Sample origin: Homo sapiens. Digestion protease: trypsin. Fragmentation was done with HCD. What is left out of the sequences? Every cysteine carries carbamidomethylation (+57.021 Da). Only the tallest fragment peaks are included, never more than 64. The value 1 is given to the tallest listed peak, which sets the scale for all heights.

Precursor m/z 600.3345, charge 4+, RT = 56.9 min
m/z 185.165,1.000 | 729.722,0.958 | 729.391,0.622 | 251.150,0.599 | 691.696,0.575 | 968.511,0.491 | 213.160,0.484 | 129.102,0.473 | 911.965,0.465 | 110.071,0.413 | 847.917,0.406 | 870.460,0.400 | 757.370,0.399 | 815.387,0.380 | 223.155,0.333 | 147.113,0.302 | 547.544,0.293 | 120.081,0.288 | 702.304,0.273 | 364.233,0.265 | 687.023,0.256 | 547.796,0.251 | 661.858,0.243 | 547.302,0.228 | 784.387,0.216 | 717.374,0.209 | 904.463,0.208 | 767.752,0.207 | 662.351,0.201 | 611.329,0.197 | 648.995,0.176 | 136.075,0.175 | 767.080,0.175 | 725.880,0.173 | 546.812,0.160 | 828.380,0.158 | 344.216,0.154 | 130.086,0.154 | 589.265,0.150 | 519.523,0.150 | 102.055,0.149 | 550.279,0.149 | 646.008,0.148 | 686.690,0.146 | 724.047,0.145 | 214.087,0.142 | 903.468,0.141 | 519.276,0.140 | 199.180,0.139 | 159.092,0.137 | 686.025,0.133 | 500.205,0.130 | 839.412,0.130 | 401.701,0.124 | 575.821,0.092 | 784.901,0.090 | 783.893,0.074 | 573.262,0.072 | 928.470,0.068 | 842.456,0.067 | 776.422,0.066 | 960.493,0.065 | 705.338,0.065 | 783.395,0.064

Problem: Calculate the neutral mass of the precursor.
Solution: 2397.309 Da, obtained as 4 × (m/z − 1.00728).

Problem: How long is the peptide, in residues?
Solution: Peptide length = 19 residues.

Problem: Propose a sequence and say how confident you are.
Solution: VILHLKEDQTEYLEERRVK
Confidence: secure

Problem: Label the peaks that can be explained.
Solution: 102.055 imm(E), 110.071 imm(H), 129.102 y(1)-H2O, 130.086 y(1)-NH3, 136.075 imm(Y), 147.113 y(1), 185.165 a(2), 213.160 b(2), 223.155 internal LH-CO, 251.150 internal LH, 344.216 y(5)++, 364.233 internal ILH, 546.812 y(8)++, 611.329 y(9)++, 646.008 y(15)+++, 661.858 y(10)++, 691.696 y(16)+++, 717.374 y(11)-NH3++, 725.880 y(11)++, 729.391 y(17)+++, 729.722 y(17)+++ iso1, 767.080 y(18)+++, 783.395 y(12)++, 783.893 y(12)++ iso1, 839.412 y(13)-NH3++, 847.917 y(13)++, 911.965 y(14)++, 968.511 y(15)++

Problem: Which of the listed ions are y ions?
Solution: y1, y5, y8, y9, y10, y11, y12, y13, y14, y15, y16, y17 and y18.

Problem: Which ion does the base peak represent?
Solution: The annotation at m/z 185.165 is a(2), which stands for the first 2 residues (VI), charge 1+, minus CO.

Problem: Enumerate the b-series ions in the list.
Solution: b2.